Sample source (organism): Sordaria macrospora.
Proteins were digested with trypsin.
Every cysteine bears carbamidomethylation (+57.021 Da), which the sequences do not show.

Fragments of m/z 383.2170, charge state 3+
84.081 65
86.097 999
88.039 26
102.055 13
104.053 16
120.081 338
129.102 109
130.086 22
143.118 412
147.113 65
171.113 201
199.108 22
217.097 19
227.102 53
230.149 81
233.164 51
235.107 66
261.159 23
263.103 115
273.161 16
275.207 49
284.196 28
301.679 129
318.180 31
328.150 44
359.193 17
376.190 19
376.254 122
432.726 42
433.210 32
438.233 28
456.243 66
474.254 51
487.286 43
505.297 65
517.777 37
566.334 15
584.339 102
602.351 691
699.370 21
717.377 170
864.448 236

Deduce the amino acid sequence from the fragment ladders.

The precursor ion (m/z 383.2170, charge 3+) has a neutral mass of 1146.629 Da.

y series, C-terminal residue first, counted from water plus a proton (19.018):
y1 147.113: +128.095 = K
y2 275.207: +128.094 = K
y3 376.254: +101.047 = T
y4 505.297: +129.043 = E
y5 602.351: +97.054 = P
y6 717.377: +115.026 = D
y7 864.448: +147.071 = F
Delta (MH+ - last y): 283.19 = a gap of unknown composition

Take a proton (1.007) as the start and read the b series from the N-terminus:
b2 171.113: +170.106 = a mass that would fit A + V, or G + L/I
b3 284.196: +113.083 = L/I

What the steps support is <gap 170.106>LFDPETKK; they leave the rest open. Each L may be isoleucine.

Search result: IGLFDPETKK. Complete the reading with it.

170.106 Da is IG, whose residues add up to 170.106.
The peptide's calculated mass is 1146.628 Da.

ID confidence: 99%
Ion assignments: {"86.097": "imm L/I", "602.351": "y5", "143.118": "a2", "120.081": "imm F", "864.448": "y7", "171.113": "b2", "717.377": "y6", "301.679": "y5++", "376.254": "y3", "263.103": "int(FD)", "129.102": "y1-H2O", "584.339": "y5-H2O", "230.149": "int(TK)", "456.243": "int(PETK)", "235.107": "int(FD-CO)", "84.081": "imm K-NH3", "147.113": "y1", "505.297": "y4", "227.102": "int(PE)", "233.164": "int(LF-CO)", "275.207": "y2", "328.150": "int(PET)", "487.286": "y4-H2O", "432.726": "y7++", "517.777": "y9++", "433.210": "int(GLFD)", "318.180": "int(GLF)", "284.196": "b3", "88.039": "imm D", "261.159": "int(LF)", "199.108": "int(PE-CO)", "130.086": "y1-NH3", "699.370": "y6-H2O", "359.193": "y6++", "102.055": "imm E"}